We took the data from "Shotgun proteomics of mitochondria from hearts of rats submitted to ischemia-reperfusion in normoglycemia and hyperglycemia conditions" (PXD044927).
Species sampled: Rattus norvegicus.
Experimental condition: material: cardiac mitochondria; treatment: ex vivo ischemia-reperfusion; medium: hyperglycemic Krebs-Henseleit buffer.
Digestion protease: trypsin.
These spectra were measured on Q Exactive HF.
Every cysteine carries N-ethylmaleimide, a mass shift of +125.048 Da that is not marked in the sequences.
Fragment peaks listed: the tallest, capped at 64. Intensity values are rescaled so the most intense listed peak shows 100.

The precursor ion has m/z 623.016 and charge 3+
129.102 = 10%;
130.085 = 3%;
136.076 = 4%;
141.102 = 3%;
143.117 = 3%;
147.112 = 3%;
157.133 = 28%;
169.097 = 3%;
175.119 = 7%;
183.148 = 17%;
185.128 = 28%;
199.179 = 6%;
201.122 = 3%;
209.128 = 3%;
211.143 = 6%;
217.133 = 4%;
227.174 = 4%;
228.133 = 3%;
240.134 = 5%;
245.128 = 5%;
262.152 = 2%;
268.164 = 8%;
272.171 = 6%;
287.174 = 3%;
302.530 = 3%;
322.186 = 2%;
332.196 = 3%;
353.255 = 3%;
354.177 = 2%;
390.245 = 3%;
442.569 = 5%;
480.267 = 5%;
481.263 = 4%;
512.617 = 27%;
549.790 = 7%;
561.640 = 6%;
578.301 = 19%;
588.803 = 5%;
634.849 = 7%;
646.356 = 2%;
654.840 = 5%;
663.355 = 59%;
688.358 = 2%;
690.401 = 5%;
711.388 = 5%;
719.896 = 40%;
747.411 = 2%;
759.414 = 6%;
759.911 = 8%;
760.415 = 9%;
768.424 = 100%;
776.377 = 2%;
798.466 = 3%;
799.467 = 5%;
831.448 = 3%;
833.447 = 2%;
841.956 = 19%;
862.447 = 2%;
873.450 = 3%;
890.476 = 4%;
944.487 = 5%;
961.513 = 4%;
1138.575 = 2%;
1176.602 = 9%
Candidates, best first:
1. ALFPLGLGHAAEYVRPR, firm
Share of listed intensity explained: 81%; Bond coverage: 12 of 16; Protein: Ubiquinone biosynthesis monooxygenase COQ6, mitochondrial (Coq6, Q68FU7); Position in protein: 352-368; Taxon: Rattus norvegicus; Observed mass: 1866.026 Da
Peak labels: y14²⁺ 768.424 | y12²⁺ 663.355 | y13²⁺ 719.896 | a2 157.133 | b2 185.128 | y14³⁺ 512.617 | y15²⁺ 841.956 | y10²⁺ 578.301 | int(PL-CO) 183.148 | y14-NH3²⁺ M+1 760.415 | y14-NH3²⁺ 759.911 | int(PLG) 268.164 | y11²⁺ 634.849 | y1 175.119 | y9²⁺ 549.790 | int(PL) 211.143 | y2 272.171 | y15³⁺ 561.640 | y14-H2O²⁺ 759.414 | y12-NH3²⁺ 654.840 | int(FP) 245.128 | y5 690.401 | y8-NH3 944.487 | b14-H2O²⁺ 711.388 | int(FP-CO) 217.133 | Y immonium 136.076 | y8²⁺ 481.263 | y7 890.476 | y8 961.513 | int(GLG) 228.133 | b3 332.196 | y7-NH3 873.450 | y15-NH3²⁺ 833.447 | y10-NH3 1138.575